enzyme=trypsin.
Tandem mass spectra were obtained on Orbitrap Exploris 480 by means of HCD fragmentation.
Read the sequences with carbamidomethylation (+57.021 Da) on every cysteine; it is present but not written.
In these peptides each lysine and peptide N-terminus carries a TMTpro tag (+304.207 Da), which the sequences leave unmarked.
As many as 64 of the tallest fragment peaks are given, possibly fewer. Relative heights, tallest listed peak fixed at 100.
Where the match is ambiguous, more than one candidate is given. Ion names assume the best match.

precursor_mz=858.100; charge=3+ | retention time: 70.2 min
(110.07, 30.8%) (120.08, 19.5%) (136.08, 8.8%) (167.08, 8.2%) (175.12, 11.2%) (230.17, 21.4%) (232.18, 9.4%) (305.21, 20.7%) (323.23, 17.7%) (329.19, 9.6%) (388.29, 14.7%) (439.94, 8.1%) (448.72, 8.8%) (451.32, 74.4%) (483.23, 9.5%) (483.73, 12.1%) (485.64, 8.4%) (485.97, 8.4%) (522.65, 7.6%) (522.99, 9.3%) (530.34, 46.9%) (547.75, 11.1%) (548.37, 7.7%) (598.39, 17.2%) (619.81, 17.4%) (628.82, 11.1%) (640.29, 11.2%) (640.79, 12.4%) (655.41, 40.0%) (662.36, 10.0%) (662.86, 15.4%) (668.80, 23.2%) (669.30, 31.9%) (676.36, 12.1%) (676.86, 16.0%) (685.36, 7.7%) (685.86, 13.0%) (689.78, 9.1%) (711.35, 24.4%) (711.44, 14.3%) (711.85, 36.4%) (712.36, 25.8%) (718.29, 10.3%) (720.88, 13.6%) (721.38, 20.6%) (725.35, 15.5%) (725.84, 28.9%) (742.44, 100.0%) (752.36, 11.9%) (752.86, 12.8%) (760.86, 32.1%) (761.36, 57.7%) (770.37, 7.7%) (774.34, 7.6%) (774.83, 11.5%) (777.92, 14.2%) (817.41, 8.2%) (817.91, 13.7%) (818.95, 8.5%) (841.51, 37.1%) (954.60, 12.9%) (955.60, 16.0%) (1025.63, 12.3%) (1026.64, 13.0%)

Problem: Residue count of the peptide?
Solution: Residue count: 19.

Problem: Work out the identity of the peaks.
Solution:
* 451.32 = y1 +K
* 598.39 = y2 +F
* 655.41 = y3 +G
* 742.44 = y4 +S
* 841.51 = y5 +V
* 954.60 = y6 +L
* 1025.63 = y7 +A
* 448.72 = b6^2
* 774.34 = b12^2
* 530.34 = b2-H3PO4
* 483.23 = b7-H3PO4^2
* 547.75 = b8-H3PO4^2
* 640.29 = b10-H3PO4^2
* 668.80 = b11-H3PO4^2
* 725.35 = b12-H3PO4^2
* 760.86 = b13-H3PO4^2
* 817.41 = b14-H3PO4^2
* 120.08 = imm(F)
* 305.21 = tag ion
* 640.79 = b10-H3PO4^2 M+1
* 669.30 = b11-H3PO4^2 M+1
* 761.36 = b13-H3PO4^2 M+1
* 774.83 = b12^2 M+1
* 817.91 = b14-H3PO4^2 M+1
* 1026.64 = y7 M+1

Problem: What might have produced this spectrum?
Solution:
  RS[Phospho]PGGGS[Phospho]EANGLALVSGFK (confidence 0.99)

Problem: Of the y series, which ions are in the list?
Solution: y1, y2, y3, y4, y5, y6 and y7.

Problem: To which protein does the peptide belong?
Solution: Tight junction protein ZO-3 (TJP3, O95049), residues 163 to 181.